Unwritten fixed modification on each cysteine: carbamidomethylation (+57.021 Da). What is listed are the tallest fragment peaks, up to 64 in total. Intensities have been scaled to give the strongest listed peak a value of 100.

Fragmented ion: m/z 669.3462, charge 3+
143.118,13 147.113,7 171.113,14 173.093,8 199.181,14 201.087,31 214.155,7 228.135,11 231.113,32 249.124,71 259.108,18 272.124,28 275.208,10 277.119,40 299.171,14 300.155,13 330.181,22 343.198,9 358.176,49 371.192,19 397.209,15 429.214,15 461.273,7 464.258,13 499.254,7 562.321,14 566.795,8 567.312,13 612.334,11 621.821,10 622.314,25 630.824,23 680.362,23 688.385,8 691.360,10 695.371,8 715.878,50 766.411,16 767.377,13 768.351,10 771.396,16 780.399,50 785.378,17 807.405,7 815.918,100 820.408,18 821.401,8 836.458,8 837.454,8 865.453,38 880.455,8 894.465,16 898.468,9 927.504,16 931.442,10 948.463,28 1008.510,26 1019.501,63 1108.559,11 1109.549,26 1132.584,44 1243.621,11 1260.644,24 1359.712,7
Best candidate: EFVAEAVQLAQEETGEKK
Probability correct: 99%
Alternative assignments: none
Mods: none | Chemical formula: C87H140N22O32 | Mass error: +8.2 ppm | Bonds covered: 15 of 17 | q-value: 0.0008
Ion assignments:
m/z 147.113: y1+
m/z 275.208: y2+
m/z 461.273: y4+
m/z 562.321: y5+
m/z 691.360: y6+
m/z 820.408: y7+
m/z 948.463: y8+
m/z 1019.501: y9+
m/z 1132.584: y10+
m/z 566.795: y10++
m/z 1260.644: y11+
m/z 630.824: y11++
m/z 1359.712: y12+
m/z 680.362: y12++
m/z 715.878: y13++
m/z 780.399: y14++
m/z 815.918: y15++
m/z 865.453: y16++
m/z 277.119: b2+
m/z 931.442: y8-NH3+
m/z 1243.621: y11-NH3+
m/z 621.821: y11-H2O++
m/z 622.314: y11-NH3++
m/z 771.396: y14-H2O++
m/z 807.405: y15-NH3++
m/z 259.108: b2-H2O+
m/z 358.176: b3-H2O+
m/z 429.214: b4-H2O+
m/z 249.124: a2+
m/z 143.118: internal VA-CO
m/z 171.113: internal VA
m/z 173.093: internal AE-CO
m/z 201.087: internal AE
m/z 228.135: internal VQ
m/z 272.124: internal AEA
m/z 299.171: internal AVQ
m/z 300.155: internal VAE
m/z 371.192: internal VAEA

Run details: Proteolytic enzyme: trypsin. Setup: Q Exactive, HCD.